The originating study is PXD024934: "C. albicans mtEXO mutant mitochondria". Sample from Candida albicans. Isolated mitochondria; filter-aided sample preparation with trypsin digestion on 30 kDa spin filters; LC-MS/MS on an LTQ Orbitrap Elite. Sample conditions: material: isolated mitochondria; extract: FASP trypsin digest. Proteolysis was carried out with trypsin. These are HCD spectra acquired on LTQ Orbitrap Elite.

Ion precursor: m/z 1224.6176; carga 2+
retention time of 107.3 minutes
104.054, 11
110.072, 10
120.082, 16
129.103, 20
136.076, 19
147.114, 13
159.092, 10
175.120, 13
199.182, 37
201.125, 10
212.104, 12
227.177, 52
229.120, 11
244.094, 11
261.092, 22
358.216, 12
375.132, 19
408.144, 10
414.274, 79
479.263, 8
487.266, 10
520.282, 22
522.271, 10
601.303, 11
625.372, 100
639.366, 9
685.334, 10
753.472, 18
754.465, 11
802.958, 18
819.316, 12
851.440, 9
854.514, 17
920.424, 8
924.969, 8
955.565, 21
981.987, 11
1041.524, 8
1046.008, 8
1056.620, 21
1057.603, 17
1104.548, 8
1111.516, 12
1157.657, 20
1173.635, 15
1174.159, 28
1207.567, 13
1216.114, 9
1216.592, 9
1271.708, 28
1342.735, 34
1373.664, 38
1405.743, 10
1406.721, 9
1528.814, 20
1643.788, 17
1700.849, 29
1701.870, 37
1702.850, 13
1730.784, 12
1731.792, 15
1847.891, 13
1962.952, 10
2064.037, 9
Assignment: LIMENFGDWANTTTTKPNPGIK (0.99)
Mods: none; Matched intensity: 59%; Neutral mass: 2447.221 Da; Order taken from the database: G7-D8, P17-N18, P19-I21
Fragment ions: 147.114: y(1), 414.274: y(4), 625.372: y(6), 753.472: y(7), 854.514: y(8), 955.565: y(9), 1056.620: y(10), 1157.657: y(11), 1271.708: y(12), 1342.735: y(13), 1528.814: y(14), 1700.849: y(16), 1046.008: y(19)^2, 1111.516: y(20)^2, 227.177: b(2), 358.216: b(3), 487.266: b(4), 601.303: b(5), 920.424: b(8), 129.103: y(1)-18, 199.182: a(2), 1216.114: precursor-17^2, 212.104: int(PN), 244.094: int(EN), 261.092: int(ME), 375.132: int(MEN), 479.263: int(PNPGI), 104.054: imm. M, 120.082: imm. F, 159.092: imm. W